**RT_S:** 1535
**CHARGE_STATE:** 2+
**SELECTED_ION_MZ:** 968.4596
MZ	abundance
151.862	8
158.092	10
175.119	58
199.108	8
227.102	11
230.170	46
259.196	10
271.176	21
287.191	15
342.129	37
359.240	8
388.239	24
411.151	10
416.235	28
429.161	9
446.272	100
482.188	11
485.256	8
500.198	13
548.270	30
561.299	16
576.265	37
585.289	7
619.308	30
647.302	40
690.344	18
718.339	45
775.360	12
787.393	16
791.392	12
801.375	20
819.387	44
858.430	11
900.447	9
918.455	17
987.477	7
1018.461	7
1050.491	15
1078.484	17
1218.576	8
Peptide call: [TMT6plex]-GEC[Carbamidomethyl]AATVC[Carbamidomethyl]APEDSALR 99%
Modified residues: a TMT 6/10/11-plex tag on the N-terminus, carbamidomethylation on C3 and carbamidomethylation on C8
Chemical formula: C75[13C]4H131N22[15N]O29S2
Precursor mass error: +0.9 ppm
Order not fixed by the main ion series: A14-L15
Ions assigned:
mz,ion
175.119,y1
359.240,y3
446.272,y4
561.299,y5
690.344,y6
787.393,y7
858.430,y8
1018.461,y9
1218.576,y11
287.191,b1
416.235,b2
576.265,b3
647.302,b4
718.339,b5
819.387,b6
918.455,b7
1078.484,b8
158.092,y1-NH3
271.176,y2-NH3
801.375,b6-H2O
900.447,b7-H2O
259.196,a1
388.239,a2
548.270,a3
619.308,a4
791.392,a6
1050.491,a8
199.108,int PE-CO
227.102,int PE
342.129,int PED
429.161,int PEDS
500.198,int PEDSA
230.170,whole tag

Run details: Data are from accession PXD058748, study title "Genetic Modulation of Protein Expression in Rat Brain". The sample derives from Rattus norvegicus. Conditions of this sample: material: whole brain. Protease used: trypsin. Fragmentation by HCD; spectra measured on Orbitrap Fusion.